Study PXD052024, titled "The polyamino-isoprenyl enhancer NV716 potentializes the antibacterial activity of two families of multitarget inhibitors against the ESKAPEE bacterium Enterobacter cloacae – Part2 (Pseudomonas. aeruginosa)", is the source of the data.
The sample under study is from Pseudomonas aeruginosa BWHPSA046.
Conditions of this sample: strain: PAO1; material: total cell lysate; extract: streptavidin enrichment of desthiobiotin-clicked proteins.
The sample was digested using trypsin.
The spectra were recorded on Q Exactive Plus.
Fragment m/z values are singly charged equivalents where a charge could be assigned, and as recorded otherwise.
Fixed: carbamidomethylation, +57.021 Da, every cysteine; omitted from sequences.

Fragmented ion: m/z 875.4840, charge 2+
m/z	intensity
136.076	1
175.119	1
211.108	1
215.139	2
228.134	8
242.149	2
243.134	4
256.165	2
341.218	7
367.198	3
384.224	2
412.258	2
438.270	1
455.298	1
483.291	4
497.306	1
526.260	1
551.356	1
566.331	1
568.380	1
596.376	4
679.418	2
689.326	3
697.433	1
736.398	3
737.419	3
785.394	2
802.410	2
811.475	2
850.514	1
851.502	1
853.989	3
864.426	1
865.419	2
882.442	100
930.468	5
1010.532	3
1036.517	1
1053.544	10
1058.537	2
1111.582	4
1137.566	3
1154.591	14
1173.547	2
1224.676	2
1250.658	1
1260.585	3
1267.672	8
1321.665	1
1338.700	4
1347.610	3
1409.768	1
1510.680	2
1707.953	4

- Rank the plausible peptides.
  1) VQLAALTK[Carbamyl]PPASGGSGPR (90%)

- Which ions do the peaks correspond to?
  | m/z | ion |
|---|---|
| 175.119 | y1+ |
| 785.394 | y9+ |
| 882.442 | y10+ |
| 1053.544 | y11+ |
| 1154.591 | y12+ |
| 1267.672 | y13+ |
| 1338.700 | y14+ |
| 1409.768 | y15+ |
| 228.134 | b2+ |
| 341.218 | b3+ |
| 412.258 | b4+ |
| 483.291 | b5+ |
| 596.376 | b6+ |
| 697.433 | b7+ |
| 864.426 | y10-H2O+ |
| 865.419 | y10-NH3+ |
| 1036.517 | y11-NH3+ |
| 1137.566 | y12-NH3+ |
| 1250.658 | y13-NH3+ |
| 211.108 | b2-NH3+ |
| 679.418 | b7-H2O+ |
| 850.514 | b8-H2O+ |
| 851.502 | b8-NH3+ |
| 455.298 | a5+ |
| 568.380 | a6+ |
| 215.139 | int LT |
| 242.149 | int QL |
| 256.165 | int LAA |
| 384.224 | int QLAA |